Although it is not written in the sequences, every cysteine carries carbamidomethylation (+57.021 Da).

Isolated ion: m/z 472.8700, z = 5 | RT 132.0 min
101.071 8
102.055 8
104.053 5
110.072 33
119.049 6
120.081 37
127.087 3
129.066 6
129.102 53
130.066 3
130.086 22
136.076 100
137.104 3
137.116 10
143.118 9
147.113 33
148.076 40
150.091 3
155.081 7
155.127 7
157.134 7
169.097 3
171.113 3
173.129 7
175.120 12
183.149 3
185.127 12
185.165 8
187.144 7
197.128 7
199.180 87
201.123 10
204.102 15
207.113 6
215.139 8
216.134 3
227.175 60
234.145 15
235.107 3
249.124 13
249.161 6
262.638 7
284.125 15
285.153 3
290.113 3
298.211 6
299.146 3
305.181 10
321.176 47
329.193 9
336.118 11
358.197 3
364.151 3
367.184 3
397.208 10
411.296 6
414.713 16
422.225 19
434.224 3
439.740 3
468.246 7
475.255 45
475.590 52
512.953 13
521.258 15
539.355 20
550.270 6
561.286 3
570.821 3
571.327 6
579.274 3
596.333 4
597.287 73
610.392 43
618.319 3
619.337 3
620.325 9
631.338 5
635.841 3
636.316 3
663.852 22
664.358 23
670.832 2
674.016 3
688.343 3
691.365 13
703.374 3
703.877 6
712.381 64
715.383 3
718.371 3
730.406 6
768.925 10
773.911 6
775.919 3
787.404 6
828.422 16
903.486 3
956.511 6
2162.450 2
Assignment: (+42.01)-QTAVRLLLPGELAKHAVSEGTK (confident, 99%)
Molecular formula: C104H178N30O32
Calculated monoisotopic mass: 2359.3223 Da
Share of listed intensity explained: 37%
Residues the ladder does not order: Q1-L7, G10-E11, L12-A13, G20-T21
Identified fragments:
ion	m/z
y1	147.113
y3	305.181
y4	434.224
y5	521.258
y6	620.325
y7	691.365
y8	828.422
y8++	414.713
y9	956.511
y11++	570.821
y13++	663.852
y14++	712.381
y14+++	475.255
y15++	768.925
y15+++	512.953
y1-H2O	129.102
y1-NH3	130.086
y14-H2O++	703.374
y14-NH3++	703.877
internal-PGE	284.125
internal-LPGE	397.208
internal-PGELA	468.246
Q immonium	101.071
E immonium	102.055
H immonium	110.072
y14+++ isotope	475.590
y13++ isotope	664.358

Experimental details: The sample was obtained from Homo sapiens. Recorded for this sample: material: formalin-fixed paraffin-embedded tumor tissue; clinical group: diffuse large B-cell lymphoma; mixed: patient tumor and super-SILAC cell line standard; extract: tryptic peptides, strong anion exchange fractionation. Ions fragmented via HCD.